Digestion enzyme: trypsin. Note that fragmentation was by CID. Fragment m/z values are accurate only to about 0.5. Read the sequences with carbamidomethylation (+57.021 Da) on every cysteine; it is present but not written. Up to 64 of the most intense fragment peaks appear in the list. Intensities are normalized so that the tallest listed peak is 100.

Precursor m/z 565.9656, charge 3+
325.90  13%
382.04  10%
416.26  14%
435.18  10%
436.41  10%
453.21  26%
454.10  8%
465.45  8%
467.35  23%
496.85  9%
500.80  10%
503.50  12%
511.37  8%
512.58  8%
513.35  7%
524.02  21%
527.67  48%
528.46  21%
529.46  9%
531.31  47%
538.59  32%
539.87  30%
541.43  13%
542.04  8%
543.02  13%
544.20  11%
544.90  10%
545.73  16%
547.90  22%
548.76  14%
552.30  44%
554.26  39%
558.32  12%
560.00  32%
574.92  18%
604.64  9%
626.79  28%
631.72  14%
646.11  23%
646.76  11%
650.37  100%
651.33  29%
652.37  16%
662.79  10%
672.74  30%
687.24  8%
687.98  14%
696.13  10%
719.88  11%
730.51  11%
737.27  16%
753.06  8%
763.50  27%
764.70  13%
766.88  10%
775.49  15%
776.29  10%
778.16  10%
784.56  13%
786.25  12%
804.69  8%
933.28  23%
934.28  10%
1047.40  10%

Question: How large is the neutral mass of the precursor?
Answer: 1694.875 Da. Working: subtract the proton mass 1.00728 from the m/z, then multiply by 3.

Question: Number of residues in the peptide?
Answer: 15 residues in total.

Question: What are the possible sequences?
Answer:
1) DSSREPGGFLSFLRK (near certain, 98%)

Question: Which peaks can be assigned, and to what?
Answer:
y5++ 325.90
y3 416.26
b9++ 467.35
b10++ 524.02
y14+++ 527.67
y10-H2O++ 552.30
prec-H2O+++ 560.00
y5 650.37
y5 isotope 651.33
y6 763.50
y6 isotope 764.70
b14++ 775.49
b8 786.25
b9 933.28
b9 isotope 934.28

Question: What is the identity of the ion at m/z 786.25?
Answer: Identity of m/z 786.25: b8 - the first 8 residues (DSSREPGG), charge 1+.

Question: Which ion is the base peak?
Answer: That's y5 at m/z 650.37, in other words the last 5 residues (SFLRK), charge 1+.

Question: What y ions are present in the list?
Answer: y3, y5, y6 and y14.

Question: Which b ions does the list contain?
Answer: b8, b9, b10 and b14.